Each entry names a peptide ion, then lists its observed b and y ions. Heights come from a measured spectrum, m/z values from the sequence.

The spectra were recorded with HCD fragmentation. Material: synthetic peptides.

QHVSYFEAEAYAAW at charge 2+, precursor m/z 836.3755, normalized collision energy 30
276.134(100) y2
1091.479(94) b9
1396.617(59) b12
546.243(54) b9^2
1325.580(31) b11
962.437(30) b8
891.400(21) b7
365.193(20) b3
663.293(19) b11^2
481.722(18) b8^2
347.171(12) y3
762.357(12) b6
266.125(11) b2
615.289(10) b5
446.203(9) b7^2

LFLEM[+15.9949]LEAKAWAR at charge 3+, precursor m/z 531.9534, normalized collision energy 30
667.350(100) y11^2
740.884(38) y12^2
610.808(35) y10^2
261.160(24) b2
546.294(23) b9^2
831.447(14) y7
503.272(13) y4
702.405(13) y6
944.531(9) y8
631.367(8) y5
432.235(5) y3
175.119(3) y1
246.156(3) y2
351.706(3) y6^2
472.769(3) y8^2
1091.567(3) y9
650.322(1) b5
1220.609(1) y10

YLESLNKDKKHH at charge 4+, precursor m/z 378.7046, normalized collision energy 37
156.077(100) y1
293.136(14) y2
453.749(10) y7^2
664.353(10) y5
549.326(8) y4
421.231(7) y3
553.807(7) y9^2
275.166(6) y4^2
277.155(6) b2
792.448(5) y6
906.490(5) y7
396.727(4) y6^2
510.291(4) y8^2
618.328(4) y10^2
332.680(1) y5^2

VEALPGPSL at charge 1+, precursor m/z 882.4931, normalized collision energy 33
470.261(100) y5
316.187(41) y3
300.155(27) b3
373.208(18) y4
229.118(15) b2
583.345(5) y6
219.134(3) y2
413.239(1) b4

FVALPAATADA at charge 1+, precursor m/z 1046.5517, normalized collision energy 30
318.181(100) b3
616.294(86) y7
247.144(42) b2
729.378(13) y8
431.265(8) b4
448.204(6) y5
670.392(6) b7
771.440(5) b8
276.119(4) y3
377.167(4) y4
599.355(4) b6
205.082(3) y2